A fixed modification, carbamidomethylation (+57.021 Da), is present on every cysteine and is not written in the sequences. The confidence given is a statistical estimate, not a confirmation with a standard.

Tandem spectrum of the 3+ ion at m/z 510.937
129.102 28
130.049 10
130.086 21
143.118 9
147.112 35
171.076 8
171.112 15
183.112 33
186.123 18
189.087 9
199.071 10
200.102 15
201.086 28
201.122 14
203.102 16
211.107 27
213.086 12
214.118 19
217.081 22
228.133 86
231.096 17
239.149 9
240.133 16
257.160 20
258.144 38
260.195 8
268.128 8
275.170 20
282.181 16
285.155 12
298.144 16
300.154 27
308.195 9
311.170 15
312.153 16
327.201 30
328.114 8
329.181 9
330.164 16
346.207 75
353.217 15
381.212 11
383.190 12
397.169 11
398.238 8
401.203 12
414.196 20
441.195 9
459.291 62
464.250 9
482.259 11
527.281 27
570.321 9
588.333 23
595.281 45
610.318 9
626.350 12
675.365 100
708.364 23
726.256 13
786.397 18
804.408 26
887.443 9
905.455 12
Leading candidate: LNVAEVTQ[+0.9840]SEIAQK (firm)
PTMs: deamidation on Q8
Elemental formula: C65H111N17O25
Cleavages seen: 12 of 13
Source protein: Alpha-parvin (PARVA, Q9NVD7)
Location: 141-154
Protein's organism: Homo sapiens
Neutral mass: 1529.789 Da
Residues the ladder does not order: L1-N2
Fragment assignments: y1 at 147.112; y2 at 275.170; y3 at 346.207; y4 at 459.291; y5 at 588.333; y6 at 675.365; y7 at 804.408; y8 at 905.455; b2 at 228.133; b3 at 327.201; b4 at 398.238; b5 at 527.281; b6 at 626.350; y1-H2O at 129.102; y1-NH3 at 130.086; y2-H2O at 257.160; y2-NH3 at 258.144; y3-NH3 at 329.181; y5-H2O at 570.321; y7-H2O at 786.397; y8-H2O at 887.443; b2-NH3 at 211.107; b4-NH3 at 381.212; internal VA-CO at 143.118; internal VA at 171.112; internal VT-H2O at 183.112; internal NV-CO at 186.123; internal Q[+0.9840]S-CO at 189.087; internal Q[+0.9840]S-H2O at 199.071; internal AQ at 200.102; internal AE at 201.086; internal VT at 201.122; internal TQ[+0.9840]-CO at 203.102; internal TQ[+0.9840]-H2O at 213.086; internal NV at 214.118; internal Q[+0.9840]S at 217.081; internal TQ[+0.9840] at 231.096; internal NVA at 285.155; internal VAE at 300.154; internal EVT-H2O at 312.153; internal EVT at 330.164; internal AEVT at 401.203; internal NVAE at 414.196

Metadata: The specimen is from Homo sapiens. The proteins were cleaved with trypsin. Fragmentation was carried out by HCD.